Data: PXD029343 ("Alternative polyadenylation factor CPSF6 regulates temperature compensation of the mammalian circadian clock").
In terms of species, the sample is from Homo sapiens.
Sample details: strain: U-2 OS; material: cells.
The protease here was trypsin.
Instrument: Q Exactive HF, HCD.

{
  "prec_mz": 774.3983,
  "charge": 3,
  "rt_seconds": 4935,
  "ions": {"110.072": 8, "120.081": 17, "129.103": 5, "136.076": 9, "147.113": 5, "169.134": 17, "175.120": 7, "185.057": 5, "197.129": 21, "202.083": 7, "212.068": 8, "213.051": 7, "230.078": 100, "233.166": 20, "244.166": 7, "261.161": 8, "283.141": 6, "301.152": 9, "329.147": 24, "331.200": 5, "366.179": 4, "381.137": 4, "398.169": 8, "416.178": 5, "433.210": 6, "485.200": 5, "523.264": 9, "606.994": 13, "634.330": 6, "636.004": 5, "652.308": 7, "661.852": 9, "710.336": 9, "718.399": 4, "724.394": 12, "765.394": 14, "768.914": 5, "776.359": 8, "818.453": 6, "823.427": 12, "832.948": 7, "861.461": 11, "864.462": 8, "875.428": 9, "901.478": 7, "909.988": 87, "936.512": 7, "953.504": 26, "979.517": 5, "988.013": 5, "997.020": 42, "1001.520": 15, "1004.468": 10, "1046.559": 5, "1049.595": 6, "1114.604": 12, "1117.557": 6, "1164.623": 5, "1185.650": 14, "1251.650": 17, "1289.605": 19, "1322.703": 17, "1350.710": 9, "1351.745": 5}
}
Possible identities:
  DNVSSPGGATIHALHVLESGGFR (0.99)
Intensity explained: 64%; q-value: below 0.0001; Protein: Pyrroline-5-carboxylate reductase 1, mitochondrial (PYCR1, P32322); Position in protein: 229-251; Protein's organism: Homo sapiens; Precursor neutral mass: 2320.173 Da
Labelled peaks: 175.120 [y1]; 523.264 [y5]; 652.308 [y6]; 765.394 [y7]; 864.462 [y8]; 1001.520 [y9]; 1114.604 [y10]; 1185.650 [y11]; 1322.703 [y12]; 661.852 [y12^2+]; 718.399 [y13^2+]; 768.914 [y14^2+]; 832.948 [y16^2+]; 861.461 [y17^2+]; 909.988 [y18^2+]; 953.504 [y19^2+]; 997.020 [y20^2+]; 1046.559 [y21^2+]; 230.078 [b2]; 329.147 [b3]; 416.178 [b4]; 901.478 [y18-NH3^2+]; 988.013 [y20-H2O^2+]; 212.068 [b2-H2O]; 213.051 [b2-NH3]; 398.169 [b4-H2O]; 485.200 [b5-H2O]; 202.083 [a2]; 301.152 [a3]; 283.141 [int PGGA]; 110.072 [immonium H]; 120.081 [immonium F]
Probable co-eluting peptide: VPVSDLLLSYESPK [z=2] - 147.113 [y1]; 197.129 [b2]; 244.166 [y2]; 331.200 [y3]; 710.336 [y6]; 823.427 [y7]; 936.512 [y8]; 1049.595 [y9]; 1164.623 [y10]; 1251.650 [y11]